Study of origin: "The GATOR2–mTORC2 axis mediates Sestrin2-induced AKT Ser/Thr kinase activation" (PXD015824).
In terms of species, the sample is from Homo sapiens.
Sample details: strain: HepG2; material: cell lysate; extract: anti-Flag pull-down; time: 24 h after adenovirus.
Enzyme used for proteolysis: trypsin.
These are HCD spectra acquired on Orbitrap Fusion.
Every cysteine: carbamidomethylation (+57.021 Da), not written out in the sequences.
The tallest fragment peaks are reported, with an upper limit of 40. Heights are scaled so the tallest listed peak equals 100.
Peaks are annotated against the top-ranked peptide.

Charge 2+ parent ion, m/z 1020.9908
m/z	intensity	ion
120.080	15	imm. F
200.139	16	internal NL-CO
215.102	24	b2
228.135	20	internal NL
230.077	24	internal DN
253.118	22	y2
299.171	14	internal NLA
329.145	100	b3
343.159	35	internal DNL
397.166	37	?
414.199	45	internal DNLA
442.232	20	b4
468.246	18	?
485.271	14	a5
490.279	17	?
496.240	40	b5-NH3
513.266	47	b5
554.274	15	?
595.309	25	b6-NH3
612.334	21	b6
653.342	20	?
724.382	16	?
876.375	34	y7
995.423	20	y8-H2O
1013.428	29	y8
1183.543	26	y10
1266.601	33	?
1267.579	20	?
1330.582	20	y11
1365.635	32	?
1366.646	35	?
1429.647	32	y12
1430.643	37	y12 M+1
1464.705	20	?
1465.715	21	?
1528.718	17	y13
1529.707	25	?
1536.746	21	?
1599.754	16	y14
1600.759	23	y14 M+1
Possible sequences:
- VDNLAVVM(ox)GLHPDYFTSF (prob. 99%)
Calculated monoisotopic mass: 2039.9663 Da
Share of listed intensity explained: 69%
Species: Homo sapiens
Measured neutral mass: 2039.967 Da